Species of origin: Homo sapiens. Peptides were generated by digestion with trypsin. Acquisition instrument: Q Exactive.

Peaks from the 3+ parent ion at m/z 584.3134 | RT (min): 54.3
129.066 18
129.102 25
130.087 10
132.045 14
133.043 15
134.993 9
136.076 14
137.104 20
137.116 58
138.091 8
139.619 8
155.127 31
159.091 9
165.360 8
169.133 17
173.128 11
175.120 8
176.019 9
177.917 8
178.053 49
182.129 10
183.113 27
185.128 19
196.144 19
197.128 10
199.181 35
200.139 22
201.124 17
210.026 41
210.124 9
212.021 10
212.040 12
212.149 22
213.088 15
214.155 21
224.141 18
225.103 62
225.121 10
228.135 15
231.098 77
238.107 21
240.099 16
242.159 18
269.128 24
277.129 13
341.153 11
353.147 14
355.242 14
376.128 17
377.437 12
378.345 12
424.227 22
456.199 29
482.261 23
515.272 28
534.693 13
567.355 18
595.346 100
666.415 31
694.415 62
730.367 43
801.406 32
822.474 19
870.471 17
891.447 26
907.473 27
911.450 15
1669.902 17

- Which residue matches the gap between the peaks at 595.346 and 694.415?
  It works out to 99.069, which fits valine (V) (residue mass 99.068).

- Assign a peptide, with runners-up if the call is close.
  SR[+10.0083]DLLVQQASQC[+57.0215]LSK[+8.0142], near certain

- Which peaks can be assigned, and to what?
  155.127 -> y1, 242.159 -> y2, 355.242 -> y3, 515.272 -> y4, 730.367 -> y6, 801.406 -> y7, 482.261 -> b4, 595.346 -> b5, 694.415 -> b6, 822.474 -> b7, 137.116 -> y1-H2O, 911.450 -> y8-H2O, 567.355 -> a5, 666.415 -> a6, 376.128 -> internal SQC[+57.0215], 133.043 -> immonium C(cam)

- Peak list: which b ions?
  b4, b5, b6 and b7.

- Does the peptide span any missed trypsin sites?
  There are none.